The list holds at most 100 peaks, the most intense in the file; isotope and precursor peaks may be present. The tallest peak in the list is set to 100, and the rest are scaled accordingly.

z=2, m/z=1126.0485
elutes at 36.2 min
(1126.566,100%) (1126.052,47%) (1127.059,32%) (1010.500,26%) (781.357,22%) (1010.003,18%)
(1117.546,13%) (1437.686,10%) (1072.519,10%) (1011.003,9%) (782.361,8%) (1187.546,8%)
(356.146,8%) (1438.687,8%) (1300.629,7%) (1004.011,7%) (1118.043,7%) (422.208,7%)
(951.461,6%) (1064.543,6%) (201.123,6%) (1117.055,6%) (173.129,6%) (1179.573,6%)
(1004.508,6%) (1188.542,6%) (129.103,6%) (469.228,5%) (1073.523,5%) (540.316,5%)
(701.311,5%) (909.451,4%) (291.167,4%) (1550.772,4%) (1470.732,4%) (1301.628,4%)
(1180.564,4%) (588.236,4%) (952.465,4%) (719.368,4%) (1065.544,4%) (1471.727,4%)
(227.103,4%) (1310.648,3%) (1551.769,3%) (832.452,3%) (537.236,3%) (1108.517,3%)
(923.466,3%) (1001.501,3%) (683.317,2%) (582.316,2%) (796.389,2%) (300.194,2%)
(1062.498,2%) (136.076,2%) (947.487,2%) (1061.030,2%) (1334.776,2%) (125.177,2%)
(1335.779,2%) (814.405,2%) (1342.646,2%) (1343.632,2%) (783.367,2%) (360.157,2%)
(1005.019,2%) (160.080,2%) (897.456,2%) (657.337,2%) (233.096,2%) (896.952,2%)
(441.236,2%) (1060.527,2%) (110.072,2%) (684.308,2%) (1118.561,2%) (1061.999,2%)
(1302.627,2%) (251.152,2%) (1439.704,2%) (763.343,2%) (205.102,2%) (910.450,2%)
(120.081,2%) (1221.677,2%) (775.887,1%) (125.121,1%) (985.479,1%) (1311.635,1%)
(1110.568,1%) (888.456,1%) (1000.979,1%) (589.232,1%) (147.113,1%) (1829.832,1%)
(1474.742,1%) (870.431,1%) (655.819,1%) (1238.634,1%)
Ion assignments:
110.072: Imm-H
120.081: Imm-F
129.103: y1-H2O
136.076: Imm-Y
147.113: y1
205.102: a2
227.103: int PE
233.096: b2
251.152: int LH
291.167: y3
356.146: int PEE
360.157: int PFD
422.208: y4
469.228: int PEEI
537.236: y5
582.316: int PEEIL
588.236: b5
684.308: y6
763.343: y7-H2O
775.887: y13++
781.357: y7
782.361: y7 13C
783.367: y7 13C2
796.389: b7-H2O
814.405: b7
896.952: y15++
897.456: y15++ 13C
909.451: y8
910.450: y8 13C
923.466: a8
951.461: b8
952.465: b8 13C
1010.003: y17++
1010.500: y17++ 13C
1011.003: y17++ 13C2
1060.527: y18++
1061.030: y18++ 13C
1064.543: b9
1065.544: b9 13C
1072.519: y9
1073.523: y9 13C
1126.052: parent++
1179.573: b10
1187.546: y10
1188.542: y10 13C
1300.629: y11
1301.628: y11 13C
1302.627: y11 13C2
1342.646: b11
1437.686: y12
1438.687: y12 13C
1470.732: b12
1471.727: b12 13C
1550.772: y13
1551.769: y13 13C
ID: MTPEEILHIDYKPFDMSGK
Probability correct: 99%
Modified residues: none
Theoretical neutral mass: 2250.0701 Da
Backbone bonds with an ion: 16 of 18
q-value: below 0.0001
Protein: inorganic diphosphatase (ppaC, Q6M0Q0)
Location: 193-211
Organism: Methanococcus maripaludis
Precursor neutral mass: 2250.082 Da
Stretches of unproven order: P3-E4, S17-G18

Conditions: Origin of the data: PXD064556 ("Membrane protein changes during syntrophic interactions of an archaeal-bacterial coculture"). Organisms in this study: Nitratidesulfovibrio vulgaris str. Hildenborough and Methanococcus maripaludis S2. Experimental condition: treatment: monoculture; material: whole cells; medium: CCMA medium, anaerobic, 37 °C; time: stationary phase. Digestion protease: trypsin. The fragmentation method was HCD, and the measurements were made on Orbitrap Exploris 480.